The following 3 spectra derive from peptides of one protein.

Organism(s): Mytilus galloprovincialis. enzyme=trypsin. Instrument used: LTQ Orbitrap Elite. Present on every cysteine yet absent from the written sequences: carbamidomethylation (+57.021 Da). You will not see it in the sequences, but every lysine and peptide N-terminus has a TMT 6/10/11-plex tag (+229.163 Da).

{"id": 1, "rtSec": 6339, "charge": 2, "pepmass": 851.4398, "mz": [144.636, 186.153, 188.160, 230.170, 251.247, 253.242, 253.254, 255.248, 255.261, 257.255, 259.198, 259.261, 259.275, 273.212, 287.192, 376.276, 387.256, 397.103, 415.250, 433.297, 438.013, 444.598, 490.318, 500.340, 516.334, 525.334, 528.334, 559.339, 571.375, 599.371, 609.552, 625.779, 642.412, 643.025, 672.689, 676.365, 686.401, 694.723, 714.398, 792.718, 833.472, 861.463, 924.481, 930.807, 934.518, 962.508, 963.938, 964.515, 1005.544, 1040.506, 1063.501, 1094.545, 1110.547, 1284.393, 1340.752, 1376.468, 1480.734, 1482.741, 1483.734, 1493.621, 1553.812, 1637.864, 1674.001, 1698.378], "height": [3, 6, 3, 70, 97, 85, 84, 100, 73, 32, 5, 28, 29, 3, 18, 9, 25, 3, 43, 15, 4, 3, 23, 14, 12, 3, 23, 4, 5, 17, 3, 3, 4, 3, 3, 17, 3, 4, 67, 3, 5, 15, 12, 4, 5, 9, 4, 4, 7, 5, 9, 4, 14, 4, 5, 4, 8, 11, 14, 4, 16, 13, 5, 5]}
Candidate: GQLADFTCM(ox)GK (99%)
Identified fragments: whole tag 230.170 | a1 259.198 | b1 287.192 | y1 376.276 | a2 387.256 | b2 415.250 | y2 433.297 | a3 500.340 | y3-CH4SO 516.334 | b3 528.334 | a4 571.375 | b4 599.371 | y4-CH4SO 676.365 | a5 686.401 | b5 714.398 | a6 833.472 | b6 861.463 | y6-CH4SO 924.481 | a7 934.518 | b7 962.508 | y8-CH4SO 1110.547

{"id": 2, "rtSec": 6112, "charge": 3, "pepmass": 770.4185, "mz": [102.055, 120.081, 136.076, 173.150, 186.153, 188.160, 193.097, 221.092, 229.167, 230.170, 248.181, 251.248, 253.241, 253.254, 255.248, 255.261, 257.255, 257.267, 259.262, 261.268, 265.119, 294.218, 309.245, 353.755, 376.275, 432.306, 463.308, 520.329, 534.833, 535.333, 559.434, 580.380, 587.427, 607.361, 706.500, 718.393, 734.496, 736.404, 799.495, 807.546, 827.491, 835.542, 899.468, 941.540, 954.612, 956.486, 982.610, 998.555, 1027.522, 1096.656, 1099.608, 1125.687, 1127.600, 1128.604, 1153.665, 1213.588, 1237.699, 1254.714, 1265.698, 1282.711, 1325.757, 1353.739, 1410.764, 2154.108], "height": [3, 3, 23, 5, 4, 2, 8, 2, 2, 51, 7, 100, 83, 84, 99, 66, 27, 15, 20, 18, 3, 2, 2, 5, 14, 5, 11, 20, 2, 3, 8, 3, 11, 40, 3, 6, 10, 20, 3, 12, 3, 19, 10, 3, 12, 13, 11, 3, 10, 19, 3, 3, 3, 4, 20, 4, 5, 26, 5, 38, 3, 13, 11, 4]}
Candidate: KFTFNGEAGYESGSK (99%)
Identified fragments: imm. E 102.055 | imm. F 120.081 | imm. Y 136.076 | whole tag 230.170 | b1^2 294.218 | y1 376.275 | y2 463.308 | y3 520.329 | a1 559.434 | b1 587.427 | y4 607.361 | a2 706.500 | y5-H2O 718.393 | b2 734.496 | y5 736.404 | a3 807.546 | b3 835.542 | y6 899.468 | a4 954.612 | y7 956.486 | b4 982.610 | y8 1027.522 | b5 1096.656 | a6 1125.687 | b6 1153.665 | y10 1213.588 | b7-NH3 1265.698 | b7 1282.711 | b9 1410.764

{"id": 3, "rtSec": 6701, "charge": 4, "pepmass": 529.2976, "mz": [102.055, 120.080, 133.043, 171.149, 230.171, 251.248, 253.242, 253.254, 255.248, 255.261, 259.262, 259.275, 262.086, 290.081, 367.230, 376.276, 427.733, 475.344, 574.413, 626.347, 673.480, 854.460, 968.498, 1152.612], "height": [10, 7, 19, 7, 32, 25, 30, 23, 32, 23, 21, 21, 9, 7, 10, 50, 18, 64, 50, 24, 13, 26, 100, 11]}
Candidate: HTGTIDNLACEVVVK (99%)
Identified fragments: imm. E 102.055 | imm. C(cam) 133.043 | whole tag 230.171 | int. CE-CO 262.086 | int. CE 290.081 | b1 367.230 | y1 376.276 | b6^2 427.733 | y2 475.344 | y3 574.413 | b4 626.347 | y4 673.480 | b6 854.460 | b7 968.498 | b9 1152.612

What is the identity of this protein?
Uncharacterized protein (MGAL_10B007857, A0A8B6DKJ4).

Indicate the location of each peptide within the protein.
KFTFNGEAGYESGSK (131-145), GQLADFTCMGK (238-248), HTGTIDNLACEVVVK (461-475).

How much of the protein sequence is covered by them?
41 of the 576 residues, or 7%.